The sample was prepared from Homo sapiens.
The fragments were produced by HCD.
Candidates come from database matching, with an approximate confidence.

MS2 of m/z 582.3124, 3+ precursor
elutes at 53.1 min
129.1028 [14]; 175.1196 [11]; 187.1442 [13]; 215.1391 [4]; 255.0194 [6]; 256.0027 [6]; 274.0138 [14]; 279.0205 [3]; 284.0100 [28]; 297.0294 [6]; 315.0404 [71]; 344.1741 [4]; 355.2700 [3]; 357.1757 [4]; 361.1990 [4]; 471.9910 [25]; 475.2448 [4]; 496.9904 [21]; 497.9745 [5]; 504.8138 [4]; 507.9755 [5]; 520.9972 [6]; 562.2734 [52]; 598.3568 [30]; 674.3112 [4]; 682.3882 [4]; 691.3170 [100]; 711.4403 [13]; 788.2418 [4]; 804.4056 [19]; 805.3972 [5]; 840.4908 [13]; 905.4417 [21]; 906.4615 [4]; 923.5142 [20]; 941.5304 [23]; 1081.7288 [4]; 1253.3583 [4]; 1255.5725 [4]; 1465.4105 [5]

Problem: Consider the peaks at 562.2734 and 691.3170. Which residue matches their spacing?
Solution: For a gap of 129.0436, the match is glutamate (E), with residue mass 129.0426.

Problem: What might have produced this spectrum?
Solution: KIIQDIETIESNWR
Estimated confidence: firm, 99%
Other contenders: none

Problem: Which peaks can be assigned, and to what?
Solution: 175.1196 (y1) | 187.1442 (TI-CO internal) | 215.1391 (TI internal) | 344.1741 (y2-NH3) | 355.2700 (b3) | 357.1757 (IQD internal) | 361.1990 (y2) | 475.2448 (y3) | 562.2734 (y4) | 598.3568 (b5) | 691.3170 (y5) | 711.4403 (b6) | 804.4056 (y6) | 840.4908 (b7) | 905.4417 (y7) | 923.5142 (b8-H2O) | 941.5304 (b8)

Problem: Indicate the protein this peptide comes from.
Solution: F-box/WD repeat-containing protein 1A (BTRC, Q9Y297), residues 274 to 287; the same sequence is also encoded elsewhere (other genes: 1).

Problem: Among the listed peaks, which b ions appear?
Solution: b3, b5, b6, b7 and b8.

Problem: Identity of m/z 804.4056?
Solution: Identity of m/z 804.4056: y6 - the last 6 residues (IESNWR), charge 1+.